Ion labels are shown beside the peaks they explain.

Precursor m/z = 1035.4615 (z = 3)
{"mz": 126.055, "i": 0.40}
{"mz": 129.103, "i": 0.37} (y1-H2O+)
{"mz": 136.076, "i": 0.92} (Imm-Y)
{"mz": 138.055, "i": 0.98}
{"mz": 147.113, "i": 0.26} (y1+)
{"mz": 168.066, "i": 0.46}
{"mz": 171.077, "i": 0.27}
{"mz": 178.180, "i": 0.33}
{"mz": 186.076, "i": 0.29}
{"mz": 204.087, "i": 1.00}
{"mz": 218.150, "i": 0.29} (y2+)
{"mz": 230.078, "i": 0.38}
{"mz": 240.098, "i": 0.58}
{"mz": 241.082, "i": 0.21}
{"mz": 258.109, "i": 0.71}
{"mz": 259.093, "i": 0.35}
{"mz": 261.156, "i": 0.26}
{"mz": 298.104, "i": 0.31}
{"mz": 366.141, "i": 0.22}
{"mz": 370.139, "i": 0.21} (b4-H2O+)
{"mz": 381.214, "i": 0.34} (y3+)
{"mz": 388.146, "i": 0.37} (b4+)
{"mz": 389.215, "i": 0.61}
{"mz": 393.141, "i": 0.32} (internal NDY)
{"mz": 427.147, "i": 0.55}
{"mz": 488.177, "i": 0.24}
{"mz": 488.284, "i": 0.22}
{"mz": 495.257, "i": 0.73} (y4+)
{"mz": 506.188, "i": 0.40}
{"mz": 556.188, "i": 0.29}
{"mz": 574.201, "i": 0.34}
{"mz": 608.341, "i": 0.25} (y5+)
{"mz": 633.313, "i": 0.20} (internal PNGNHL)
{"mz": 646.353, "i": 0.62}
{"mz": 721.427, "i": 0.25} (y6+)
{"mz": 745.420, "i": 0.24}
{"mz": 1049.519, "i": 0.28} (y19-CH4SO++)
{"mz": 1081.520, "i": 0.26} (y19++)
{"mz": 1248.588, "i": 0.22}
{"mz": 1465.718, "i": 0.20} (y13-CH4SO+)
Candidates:
1) GTNDYYNDPNGNHLTESQM(ox)TDLINYAK: very likely
Molecular formula: C131H194N36O50S
Calculated mass: 3103.3465 Da
Error: +5.2 ppm
Backbone bonds with an ion: 8 of 26
Neutral mass: 3103.363 Da
Order not fixed by the main ion series: G1-D4, Y5-D8, P9-D21

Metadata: Protein cleavage by trypsin. Recorded with HCD fragmentation (instrument: Orbitrap Fusion Lumos).